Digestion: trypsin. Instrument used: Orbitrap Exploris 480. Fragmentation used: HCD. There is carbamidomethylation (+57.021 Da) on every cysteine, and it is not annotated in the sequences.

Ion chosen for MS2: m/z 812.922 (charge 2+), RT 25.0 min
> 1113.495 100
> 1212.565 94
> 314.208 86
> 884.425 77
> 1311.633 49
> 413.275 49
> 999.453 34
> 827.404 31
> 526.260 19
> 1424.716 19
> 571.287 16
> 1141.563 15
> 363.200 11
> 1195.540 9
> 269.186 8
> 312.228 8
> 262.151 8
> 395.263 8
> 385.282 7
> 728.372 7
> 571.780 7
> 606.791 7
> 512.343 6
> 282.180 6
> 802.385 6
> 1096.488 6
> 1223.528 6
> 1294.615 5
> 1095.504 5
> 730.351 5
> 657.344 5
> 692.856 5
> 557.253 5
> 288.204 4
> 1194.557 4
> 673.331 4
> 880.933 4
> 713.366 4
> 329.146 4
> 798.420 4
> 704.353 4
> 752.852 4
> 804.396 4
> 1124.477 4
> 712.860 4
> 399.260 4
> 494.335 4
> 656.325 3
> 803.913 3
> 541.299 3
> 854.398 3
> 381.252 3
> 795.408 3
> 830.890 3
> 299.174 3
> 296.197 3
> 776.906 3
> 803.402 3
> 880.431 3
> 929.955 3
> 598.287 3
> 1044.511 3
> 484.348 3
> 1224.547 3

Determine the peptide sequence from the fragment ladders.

The neutral mass calculated from the precursor m/z 812.922 and charge 2+ is 1623.829 Da.

The y-ion series, read from the C-terminus, with a start of 19.018 (water plus a proton):
y2 262.151: +243.133 = a gap consistent with D + K, or R + S
y3 363.200: +101.049 = T
y4 526.260: +163.060 = Y
y5 673.331: +147.071 = F
y6 730.351: +57.020 = G
y7 827.404: +97.053 = P
y8 884.425: +57.021 = G
y9 999.453: +115.028 = D
y10 1113.495: +114.042 = N
y11 1212.565: +99.070 = V
y12 1311.633: +99.068 = V
y13 1424.716: +113.083 = L/I
Last y -> MH+ (whole peptide): 200.12 = a gap consistent with L/I + S, or T + V

We read the b series from the N-terminus, starting from a proton (1.007):
b(n) 314.208: +313.201 = residues not identified by this step
b(n) 413.275: +99.067 = V
b(n) 512.343: +99.068 = V

Reading, N- to C-terminus: (200.12 Da)LVVNDGPGFYT(243.133 Da) (unresolved stretches are given as masses). L is written for L/I.

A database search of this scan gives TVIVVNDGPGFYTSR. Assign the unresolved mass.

TV weighs 200.116, for the gap of 200.12.
SR weighs 243.133, for the gap of 243.133.
Calculated mass 1623.826 Da; observed 1623.829 Da.

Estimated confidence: almost certain
Labelled peaks:
m/z 262.151: y2
m/z 363.200: y3
m/z 526.260: y4
m/z 673.331: y5
m/z 730.351: y6
m/z 827.404: y7
m/z 884.425: y8
m/z 999.453: y9
m/z 1113.495: y10
m/z 557.253: y10++
m/z 1212.565: y11
m/z 606.791: y11++
m/z 1311.633: y12
m/z 656.325: y12++
m/z 1424.716: y13
m/z 712.860: y13++
m/z 314.208: b3
m/z 413.275: b4
m/z 512.343: b5
m/z 1194.557: y11-H2O
m/z 1195.540: y11-NH3
m/z 1294.615: y12-NH3
m/z 704.353: y13-NH3++
m/z 296.197: b3-H2O
m/z 395.263: b4-H2O
m/z 494.335: b5-H2O
m/z 385.282: a4
m/z 484.348: a5
m/z 803.913: p-H2O++
m/z 312.228: int VIV
m/z 329.146: int VND
m/z 713.366: y13++ isotope